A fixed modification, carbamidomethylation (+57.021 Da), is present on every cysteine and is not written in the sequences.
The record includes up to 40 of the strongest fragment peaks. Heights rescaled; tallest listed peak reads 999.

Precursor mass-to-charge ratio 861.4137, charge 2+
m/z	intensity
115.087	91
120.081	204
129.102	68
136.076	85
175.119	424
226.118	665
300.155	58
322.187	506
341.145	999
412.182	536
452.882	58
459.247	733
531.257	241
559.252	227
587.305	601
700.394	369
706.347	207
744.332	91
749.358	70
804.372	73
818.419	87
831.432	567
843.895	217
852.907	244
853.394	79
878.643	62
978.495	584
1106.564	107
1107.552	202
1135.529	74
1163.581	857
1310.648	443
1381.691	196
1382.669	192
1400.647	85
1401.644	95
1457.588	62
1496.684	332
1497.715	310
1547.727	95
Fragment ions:
  175.119 y_1
  322.187 y_2
  459.247 y_3
  587.305 y_4
  700.394 y_5
  831.432 y_6
  978.495 y_7
  1106.564 y_8
  1163.581 y_9
  1310.648 y_10
  1381.691 y_11
  226.118 b_2
  341.145 b_3
  412.182 b_4
  559.252 b_5
  744.332 b_7
  1135.529 b_10
  1400.647 b_12
  1547.727 b_13
  804.372 y_13-NH3^2+
  531.257 a_5
  852.907 parent-NH3^2+
  120.081 immonium F
  1401.644 b_12 13C
Ranking:
1) PQDAFGQFMLQHFR	99%
Modifications: none; Monoisotopic mass: 1720.8144 Da; Precursor error: -0.9 ppm; From protein: tRNA wybutosine-synthesizing protein 4 (LCMT2, O60294)

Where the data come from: This one is from Homo sapiens. Proteins were cut into peptides with trypsin. MS/MS fragmentation: HCD.